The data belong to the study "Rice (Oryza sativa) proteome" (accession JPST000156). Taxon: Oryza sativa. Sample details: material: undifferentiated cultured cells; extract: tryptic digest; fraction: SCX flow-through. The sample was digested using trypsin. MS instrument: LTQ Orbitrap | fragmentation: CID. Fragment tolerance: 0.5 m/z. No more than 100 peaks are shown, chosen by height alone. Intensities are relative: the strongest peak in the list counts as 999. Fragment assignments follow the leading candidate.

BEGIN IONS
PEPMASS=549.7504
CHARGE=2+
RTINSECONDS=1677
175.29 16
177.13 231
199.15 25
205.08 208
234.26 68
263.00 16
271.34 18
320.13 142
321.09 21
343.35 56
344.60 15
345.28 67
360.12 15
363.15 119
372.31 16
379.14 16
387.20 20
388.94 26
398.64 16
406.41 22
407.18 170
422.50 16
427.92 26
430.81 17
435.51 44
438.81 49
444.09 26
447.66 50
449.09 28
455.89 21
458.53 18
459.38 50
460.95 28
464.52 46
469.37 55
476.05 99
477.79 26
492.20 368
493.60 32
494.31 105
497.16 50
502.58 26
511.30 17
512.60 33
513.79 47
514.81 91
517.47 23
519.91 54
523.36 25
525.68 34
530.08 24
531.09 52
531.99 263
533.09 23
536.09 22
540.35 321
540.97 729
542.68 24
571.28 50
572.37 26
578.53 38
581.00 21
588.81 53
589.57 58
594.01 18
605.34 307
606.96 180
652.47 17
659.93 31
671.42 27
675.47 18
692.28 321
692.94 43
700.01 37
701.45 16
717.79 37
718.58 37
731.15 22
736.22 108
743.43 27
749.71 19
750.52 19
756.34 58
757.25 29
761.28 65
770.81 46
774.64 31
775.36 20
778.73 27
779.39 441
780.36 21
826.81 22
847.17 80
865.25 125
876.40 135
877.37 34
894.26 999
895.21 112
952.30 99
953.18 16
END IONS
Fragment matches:
y2 234.26
y3 363.15
y4 492.20
y5 605.34
y6 692.28
y7 779.39
y8 894.26
b2 205.08
b3 320.13
b4 407.18
b5 494.31
b7 736.22
b8 865.25
b9 952.30
y7-H2O 761.28
y8-H2O 876.40
b5-H2O 476.05
a2 177.13
parent-H2O 2+ 540.97
y7 13C 780.36
y8 13C 895.21
b9 13C 953.18
Peptide candidates:
- GFDSSLEESK [0.99]
Chemical formula: C46H71N11O20
Theoretical neutral mass: 1097.4877 Da
Matched intensity: 61%
Cleavages seen: 8 of 9
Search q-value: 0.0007